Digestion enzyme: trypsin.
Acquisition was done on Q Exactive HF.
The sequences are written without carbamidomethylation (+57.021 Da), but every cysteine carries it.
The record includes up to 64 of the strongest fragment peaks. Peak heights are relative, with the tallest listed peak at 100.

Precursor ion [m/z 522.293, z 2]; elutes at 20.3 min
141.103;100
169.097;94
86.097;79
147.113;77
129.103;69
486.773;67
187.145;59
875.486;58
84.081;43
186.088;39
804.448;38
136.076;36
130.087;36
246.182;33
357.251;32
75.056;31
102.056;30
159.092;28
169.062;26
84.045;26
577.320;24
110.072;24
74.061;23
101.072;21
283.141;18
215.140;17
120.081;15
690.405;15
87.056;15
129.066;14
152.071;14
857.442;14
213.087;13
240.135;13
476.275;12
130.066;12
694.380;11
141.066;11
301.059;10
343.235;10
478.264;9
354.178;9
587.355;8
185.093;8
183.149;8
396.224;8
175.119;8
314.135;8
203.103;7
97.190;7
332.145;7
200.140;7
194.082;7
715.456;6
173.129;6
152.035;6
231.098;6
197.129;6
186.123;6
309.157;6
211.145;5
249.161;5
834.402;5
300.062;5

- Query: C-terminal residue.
  Lysine, K.

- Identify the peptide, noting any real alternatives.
  APANLTTEVK, probable; APANITTEVK, outside chance
The sequence fits with Ile and with Leu.

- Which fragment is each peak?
  141.10 -> a2, 169.10 -> b2, 86.10 -> L/I immonium, 147.11 -> y1, 129.10 -> y1-H2O, 486.77 -> y9 2+, 187.15 -> int LT-CO, 875.49 -> y8, 84.08 -> K-NH3 immonium, 186.09 -> int AN, 804.45 -> y7, 130.09 -> y1-NH3, 246.18 -> y2, 102.06 -> E immonium, 84.05 -> E-H2O immonium, 577.32 -> y5, 74.06 -> T immonium, 283.14 -> int PAN, 215.14 -> int LT, 690.41 -> y6, 87.06 -> N immonium, 213.09 -> int TE-H2O, 240.14 -> b3, 476.28 -> y4, 478.26 -> y9-NH3 2+, 354.18 -> b4, 185.09 -> int TT-H2O, 396.22 -> int PANL, 314.14 -> int TTE-H2O, 203.10 -> int TT, 332.15 -> int TTE, 231.10 -> int TE, 197.13 -> int LT-H2O

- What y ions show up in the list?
  y1, y2, y4, y5, y6, y7, y8 and y9.